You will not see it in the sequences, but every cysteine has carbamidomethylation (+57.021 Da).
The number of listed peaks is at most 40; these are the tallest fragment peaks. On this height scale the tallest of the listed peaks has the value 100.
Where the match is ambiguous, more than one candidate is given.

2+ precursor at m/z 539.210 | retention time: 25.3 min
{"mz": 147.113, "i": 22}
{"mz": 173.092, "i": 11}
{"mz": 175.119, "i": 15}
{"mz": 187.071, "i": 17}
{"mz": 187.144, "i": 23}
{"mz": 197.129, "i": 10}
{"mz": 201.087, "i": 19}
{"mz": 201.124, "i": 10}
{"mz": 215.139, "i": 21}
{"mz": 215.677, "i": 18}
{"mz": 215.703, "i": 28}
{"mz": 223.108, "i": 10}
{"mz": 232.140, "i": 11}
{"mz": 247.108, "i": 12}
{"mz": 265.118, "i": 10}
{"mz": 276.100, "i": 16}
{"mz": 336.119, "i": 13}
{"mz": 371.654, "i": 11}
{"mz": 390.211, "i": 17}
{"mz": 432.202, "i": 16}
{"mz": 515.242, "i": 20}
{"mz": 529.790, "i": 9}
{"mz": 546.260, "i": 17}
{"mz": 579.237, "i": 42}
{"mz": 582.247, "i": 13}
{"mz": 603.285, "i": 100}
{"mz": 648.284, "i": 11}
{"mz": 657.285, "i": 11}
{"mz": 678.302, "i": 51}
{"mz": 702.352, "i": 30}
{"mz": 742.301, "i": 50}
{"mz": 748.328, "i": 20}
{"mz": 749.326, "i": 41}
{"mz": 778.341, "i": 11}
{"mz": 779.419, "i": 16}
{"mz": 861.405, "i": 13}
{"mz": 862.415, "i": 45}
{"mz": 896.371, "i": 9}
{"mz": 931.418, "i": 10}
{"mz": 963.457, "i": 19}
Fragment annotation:
276.100,y2
432.202,y3
579.237,y4
742.301,y5
371.654,y5 2+
336.119,b3
515.242,y4-CH4SO
678.302,y5-CH4SO
Proposed peptide: DGYYM[Oxidation]RPC
Certainty: 99%
Modifications: oxidation on M5
Calculated mass: 1076.4056 Da
Matched intensity: 26%
Cleavages seen: 4 of 7
Measured neutral mass: 1076.405 Da
Peptide ends: one end was not made by the enzyme

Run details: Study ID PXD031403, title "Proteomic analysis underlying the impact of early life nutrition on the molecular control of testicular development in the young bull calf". The sample was sourced from Bos taurus. Experimental condition: material: testes parenchyma. Protein digestion was performed with trypsin. How were the spectra acquired? On Q Exactive, using HCD.